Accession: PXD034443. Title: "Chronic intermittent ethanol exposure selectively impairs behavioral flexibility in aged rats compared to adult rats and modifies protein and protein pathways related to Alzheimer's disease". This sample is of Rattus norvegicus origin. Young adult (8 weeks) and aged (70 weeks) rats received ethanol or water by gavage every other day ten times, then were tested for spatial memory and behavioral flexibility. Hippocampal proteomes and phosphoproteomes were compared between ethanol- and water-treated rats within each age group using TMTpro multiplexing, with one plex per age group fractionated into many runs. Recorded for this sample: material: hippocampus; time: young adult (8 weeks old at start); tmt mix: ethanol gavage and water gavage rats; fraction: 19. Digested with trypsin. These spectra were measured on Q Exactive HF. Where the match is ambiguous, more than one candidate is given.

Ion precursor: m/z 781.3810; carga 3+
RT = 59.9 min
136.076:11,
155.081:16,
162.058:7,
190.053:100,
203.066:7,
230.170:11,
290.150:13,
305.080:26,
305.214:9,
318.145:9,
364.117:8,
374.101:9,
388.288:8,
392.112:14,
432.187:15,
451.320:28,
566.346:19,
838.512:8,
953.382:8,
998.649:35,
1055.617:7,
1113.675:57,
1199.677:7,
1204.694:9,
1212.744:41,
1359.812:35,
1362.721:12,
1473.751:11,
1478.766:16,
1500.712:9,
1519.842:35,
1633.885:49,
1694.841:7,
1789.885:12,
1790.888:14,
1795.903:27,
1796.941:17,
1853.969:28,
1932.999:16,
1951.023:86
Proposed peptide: (+42.01)-M(+15.99)DSPGYNC(+57.02)FVDK(+304.21)DK(+304.21)
Confidence: almost certain, 99%
Not ruled out: none found
Mods: acetylation on the N-terminus, oxidation on M1, carbamidomethylation on C8, a TMTpro tag on K12 and a TMTpro tag on K14
Elemental formula: C89[13C]14H158N20[15N]4O33S2
Error: -0.2 ppm
Share of listed intensity explained: 79%
Bond coverage: 13 of 13
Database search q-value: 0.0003
Observed mass: 2341.121 Da
Order taken from the database: none
Labelled peaks: 136.076 = Imm-Y; 155.081 = internal PG; 162.058 = a1; 190.053 = b1; 203.066 = internal DS; 305.080 = b2; 305.214 = whole tag; 318.145 = internal PGY; 364.117 = a3; 374.101 = b3-H2O; 392.112 = b3; 432.187 = internal PGYN; 451.320 = y1; 566.346 = y2; 998.649 = y3; 1113.675 = y4; 1212.744 = y5; 1359.812 = y6; 1519.842 = y7; 1633.885 = y8; 1796.941 = y9; 1853.969 = y10; 1932.999 = y11-H2O; 1951.023 = y11